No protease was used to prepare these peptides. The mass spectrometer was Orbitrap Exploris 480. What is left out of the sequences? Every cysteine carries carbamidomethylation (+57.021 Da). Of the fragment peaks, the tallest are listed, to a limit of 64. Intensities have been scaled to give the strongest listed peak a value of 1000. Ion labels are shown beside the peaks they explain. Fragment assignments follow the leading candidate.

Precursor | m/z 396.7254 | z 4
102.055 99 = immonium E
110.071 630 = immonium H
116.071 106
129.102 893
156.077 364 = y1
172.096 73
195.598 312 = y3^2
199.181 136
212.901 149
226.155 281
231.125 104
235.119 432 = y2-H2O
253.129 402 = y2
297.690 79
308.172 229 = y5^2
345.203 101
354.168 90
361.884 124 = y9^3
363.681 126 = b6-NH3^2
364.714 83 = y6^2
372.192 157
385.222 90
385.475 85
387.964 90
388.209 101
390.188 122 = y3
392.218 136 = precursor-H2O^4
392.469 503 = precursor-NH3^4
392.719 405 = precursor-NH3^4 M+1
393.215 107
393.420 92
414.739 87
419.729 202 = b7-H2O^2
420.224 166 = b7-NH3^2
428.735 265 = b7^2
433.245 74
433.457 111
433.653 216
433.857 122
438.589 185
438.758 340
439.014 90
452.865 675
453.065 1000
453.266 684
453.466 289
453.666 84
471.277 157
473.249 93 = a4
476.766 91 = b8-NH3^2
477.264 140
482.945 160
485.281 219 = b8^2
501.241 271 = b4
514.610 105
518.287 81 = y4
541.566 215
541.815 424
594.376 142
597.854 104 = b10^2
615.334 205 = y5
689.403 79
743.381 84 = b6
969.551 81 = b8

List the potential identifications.
TRNENKLLPKHPH (0.99)

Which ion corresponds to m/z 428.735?
It is b7^2 at m/z 428.735: the first 7 residues (TRNENKL), charge 2+.

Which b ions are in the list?
b4, b6, b7, b8 and b10.

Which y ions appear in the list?
y1, y2, y3, y4, y5, y6 and y9.